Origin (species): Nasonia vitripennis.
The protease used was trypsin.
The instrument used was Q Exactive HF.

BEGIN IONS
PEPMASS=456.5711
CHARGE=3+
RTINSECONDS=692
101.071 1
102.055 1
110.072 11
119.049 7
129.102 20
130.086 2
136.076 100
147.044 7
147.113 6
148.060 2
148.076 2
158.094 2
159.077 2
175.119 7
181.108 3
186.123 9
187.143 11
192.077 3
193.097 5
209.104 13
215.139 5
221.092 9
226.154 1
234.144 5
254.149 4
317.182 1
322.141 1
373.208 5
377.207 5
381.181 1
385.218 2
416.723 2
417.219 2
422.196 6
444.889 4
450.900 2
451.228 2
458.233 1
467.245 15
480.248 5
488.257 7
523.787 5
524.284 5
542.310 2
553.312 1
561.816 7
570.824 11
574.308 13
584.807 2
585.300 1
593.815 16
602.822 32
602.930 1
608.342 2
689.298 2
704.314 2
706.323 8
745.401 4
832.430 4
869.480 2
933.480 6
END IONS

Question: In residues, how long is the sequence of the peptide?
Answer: Peptide length = 12 residues.

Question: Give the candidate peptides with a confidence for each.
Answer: YGTITSHKVM[Oxidation]SK (prob. 0.99)

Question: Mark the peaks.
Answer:
y1	147.113
y2	234.144
y3	381.181
y4	480.248
y5	608.342
y6	745.401
y6(2+)	373.208
y7	832.430
y7(2+)	416.723
y8	933.480
y8(2+)	467.245
y9(2+)	523.787
y10(2+)	574.308
y11(2+)	602.822
b2	221.092
b3	322.141
y1-18	129.102
y1-17	130.086
y3-64	317.182
y8-64	869.480
y8-18(2+)	458.233
y10-64(2+)	542.310
y11-64(2+)	570.824
y11-18(2+)	593.815
b4-18	417.219
a2	193.097
prec-17(3+)	450.900
int(GT)	159.077
int(TI-28)	187.143
int(TI)	215.139
Imm-H	110.072
Imm-Y	136.076
y9(2+) 13C	524.284

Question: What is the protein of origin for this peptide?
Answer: Polyadenylate-binding protein (100113726, A0A7M7J6Q0), residues 215 to 226.

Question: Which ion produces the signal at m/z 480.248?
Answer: Assignment for m/z 480.248: y4, i.e. the last 4 residues (VMSK), charge 1+.